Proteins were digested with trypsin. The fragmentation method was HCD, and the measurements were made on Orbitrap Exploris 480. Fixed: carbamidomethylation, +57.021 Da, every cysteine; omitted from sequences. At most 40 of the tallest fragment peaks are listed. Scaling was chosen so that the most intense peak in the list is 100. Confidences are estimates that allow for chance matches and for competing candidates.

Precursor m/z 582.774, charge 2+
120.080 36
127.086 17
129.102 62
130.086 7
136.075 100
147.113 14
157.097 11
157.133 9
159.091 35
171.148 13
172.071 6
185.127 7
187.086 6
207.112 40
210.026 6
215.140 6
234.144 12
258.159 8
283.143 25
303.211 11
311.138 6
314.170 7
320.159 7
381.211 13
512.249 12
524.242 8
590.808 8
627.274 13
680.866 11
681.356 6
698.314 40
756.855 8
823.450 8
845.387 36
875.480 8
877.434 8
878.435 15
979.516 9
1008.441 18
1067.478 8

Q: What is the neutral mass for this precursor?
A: 1163.533 Da, calculated as (m/z − 1.00728) × 2.

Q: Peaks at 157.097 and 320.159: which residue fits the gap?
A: Subtraction gives 163.062, which matches the residue mass of tyrosine (Y) (163.063).

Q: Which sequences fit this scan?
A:
- GVYFADMFSK (confident)

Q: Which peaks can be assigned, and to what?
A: 147.113: y1; 234.144: y2; 381.211: y3; 512.249: y4; 627.274: y5; 698.314: y6; 845.387: y7; 1008.441: y8; 157.097: b2; 320.159: b3; 130.086: y1-NH3; 129.102: a2; 283.143: int. YF-CO; 311.138: int. YF; 120.080: imm F; 136.075: imm Y